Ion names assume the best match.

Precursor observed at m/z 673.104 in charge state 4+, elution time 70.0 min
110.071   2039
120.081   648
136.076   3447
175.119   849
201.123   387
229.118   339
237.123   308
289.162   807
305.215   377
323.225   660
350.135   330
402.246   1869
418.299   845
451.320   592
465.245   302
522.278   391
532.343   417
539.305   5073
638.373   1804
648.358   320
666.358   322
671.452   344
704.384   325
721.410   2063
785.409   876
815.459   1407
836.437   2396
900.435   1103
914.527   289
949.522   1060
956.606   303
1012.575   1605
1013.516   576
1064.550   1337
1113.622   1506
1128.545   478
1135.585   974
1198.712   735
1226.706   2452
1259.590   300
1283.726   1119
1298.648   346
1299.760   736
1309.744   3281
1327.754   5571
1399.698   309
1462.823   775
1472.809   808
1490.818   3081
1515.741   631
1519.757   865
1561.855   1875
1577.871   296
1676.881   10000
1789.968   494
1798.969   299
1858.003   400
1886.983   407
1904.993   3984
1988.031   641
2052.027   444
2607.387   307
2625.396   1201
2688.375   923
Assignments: 110.071 (Imm-H) | 136.076 (Imm-Y) | 175.119 (y1) | 201.123 (int. DL-CO) | 229.118 (int. DL) | 289.162 (y2) | 305.215 (tag ion) | 350.135 (int. YAD) | 402.246 (y3) | 418.299 (b1) | 522.278 (y4-NH3) | 539.305 (y4) | 638.373 (y5) | 671.452 (b3) | 721.410 (y6-CH4SO) | 785.409 (y6) | 836.437 (y7-CH4SO) | 900.435 (y7) | 949.522 (y8-CH4SO) | 1012.575 (b6) | 1013.516 (y8) | 1064.550 (y9-CH4SO) | 1113.622 (b7) | 1128.545 (y9) | 1135.585 (b17-H2O++) | 1198.712 (a8) | 1226.706 (b8) | 1298.648 (y11-CH4SO) | 1299.760 (a9) | 1309.744 (b9-H2O) | 1327.754 (b9) | 1399.698 (y12-CH4SO) | 1462.823 (a10) | 1472.809 (b10-H2O) | 1490.818 (b10) | 1561.855 (b11) | 1676.881 (b12) | 1789.968 (b13) | 1886.983 (b14-H2O) | 1904.993 (b14) | 1988.031 (b15-CH4SO) | 2052.027 (b15)
Proposed peptides:
- [TMTpro]-LPRPEDTLTYADLDM[Oxidation]VHLNR: 99%
Mods: a TMTpro tag on the N-terminus and oxidation on M15 | Formula: C111[13C]7H190N30[15N]2O37S | Matched intensity: 85% | Cleavages seen: 16 of 19 | Neutral mass: 2688.387 Da | Order taken from the database: P2-R3, P4-D6

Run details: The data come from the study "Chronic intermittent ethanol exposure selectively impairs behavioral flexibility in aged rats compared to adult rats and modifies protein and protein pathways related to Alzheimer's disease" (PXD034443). Sample: Rattus norvegicus. The sample: material: hippocampus; time: aged (70 weeks old at start); tmt mix: ethanol gavage and water gavage rats; fraction: 1. The peptides come from proteins digested with trypsin. MS instrument: Q Exactive HF.